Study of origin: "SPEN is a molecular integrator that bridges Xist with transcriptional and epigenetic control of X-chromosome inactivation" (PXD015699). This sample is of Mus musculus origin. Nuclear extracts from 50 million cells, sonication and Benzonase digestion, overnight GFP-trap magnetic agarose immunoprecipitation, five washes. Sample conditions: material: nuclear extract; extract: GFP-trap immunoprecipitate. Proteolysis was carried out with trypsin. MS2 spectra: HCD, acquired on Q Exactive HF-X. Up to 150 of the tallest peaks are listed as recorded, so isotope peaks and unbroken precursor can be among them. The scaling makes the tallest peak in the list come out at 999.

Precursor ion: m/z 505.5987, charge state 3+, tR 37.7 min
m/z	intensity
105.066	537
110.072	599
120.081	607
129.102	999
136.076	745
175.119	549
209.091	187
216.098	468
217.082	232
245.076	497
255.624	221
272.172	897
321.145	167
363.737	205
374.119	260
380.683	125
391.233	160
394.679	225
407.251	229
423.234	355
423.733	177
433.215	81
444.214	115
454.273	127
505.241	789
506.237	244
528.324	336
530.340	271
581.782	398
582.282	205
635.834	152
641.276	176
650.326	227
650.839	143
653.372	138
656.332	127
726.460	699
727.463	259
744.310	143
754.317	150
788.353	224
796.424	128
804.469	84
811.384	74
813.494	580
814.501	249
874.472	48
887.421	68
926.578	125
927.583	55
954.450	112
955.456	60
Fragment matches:
726.46  y6
813.49  y7
175.12  y1
216.10  b2
530.34  y4
374.12  int. EDE
727.46  y6 isotope
814.50  y7 isotope
407.25  y7++
363.74  y6++
926.58  y8
927.58  y8 isotope
Suggested sequence: SQEDEISPVNKIR
Probability: 0.99
Modified residues: none | Share of listed intensity explained: 26% | Bond coverage: 6 of 12 | From protein: Telomere-associated protein RIF1 (Rif1, Q6PR54) | Location: 2138-2150 | Taxon: Mus musculus | Observed mass: 1513.774 Da